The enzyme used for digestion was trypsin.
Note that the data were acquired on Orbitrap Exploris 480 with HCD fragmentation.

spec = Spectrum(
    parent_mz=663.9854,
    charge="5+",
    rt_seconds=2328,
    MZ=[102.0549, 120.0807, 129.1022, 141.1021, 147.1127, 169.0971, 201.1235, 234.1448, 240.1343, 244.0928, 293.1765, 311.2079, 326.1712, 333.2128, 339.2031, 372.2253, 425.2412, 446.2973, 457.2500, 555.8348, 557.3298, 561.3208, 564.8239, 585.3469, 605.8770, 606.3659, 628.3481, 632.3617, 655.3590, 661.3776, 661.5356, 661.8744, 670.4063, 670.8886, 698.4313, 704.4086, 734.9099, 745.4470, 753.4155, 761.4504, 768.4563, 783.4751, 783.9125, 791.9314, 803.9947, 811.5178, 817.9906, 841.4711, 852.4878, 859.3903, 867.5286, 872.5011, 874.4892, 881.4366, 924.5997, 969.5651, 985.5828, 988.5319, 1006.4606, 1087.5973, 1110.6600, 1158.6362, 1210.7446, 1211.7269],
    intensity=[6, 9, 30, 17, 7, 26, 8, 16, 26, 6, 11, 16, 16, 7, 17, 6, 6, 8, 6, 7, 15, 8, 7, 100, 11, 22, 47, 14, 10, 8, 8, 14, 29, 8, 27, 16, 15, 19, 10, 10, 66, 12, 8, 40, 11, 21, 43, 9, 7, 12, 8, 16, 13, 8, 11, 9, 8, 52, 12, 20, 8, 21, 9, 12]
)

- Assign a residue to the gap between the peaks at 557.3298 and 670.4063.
  The gap comes to 113.0765. The residue that fits is leucine or isoleucine (L/I), residue mass 113.0841.

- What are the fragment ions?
  147.1127 → y1
585.3469 → y5
293.1765 → y5(2+)
698.4313 → y6
811.5178 → y7
924.5997 → y8
1110.6600 → y10
555.8348 → y10(2+)
1211.7269 → y11
606.3659 → y11(2+)
734.9099 → y13(2+)
791.9314 → y14(2+)
841.4711 → y15(2+)
561.3208 → y15(3+)
557.3298 → b5
670.4063 → b6
969.5651 → b9
1210.7446 → b11
605.8770 → b11(2+)
768.4563 → b14(2+)
817.9906 → b15(2+)
867.5286 → b16(2+)
129.1022 → y1-H2O
661.3776 → y12-H2O(2+)
661.8744 → y12-NH3(2+)
311.2079 → b3-H2O
141.1021 → int. PA-CO
169.0971 → int. PA
201.1235 → int. LS
244.0928 → int. NE
326.1712 → int. PLD
425.2412 → int. PLDV
102.0549 → immonium E

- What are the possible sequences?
  KLSDILLGEKIPLDVVNEQTGEIIIPANRK (99%)

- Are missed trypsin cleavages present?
  Missed cleavages: 3; C-terminal to K1, K10 and R29.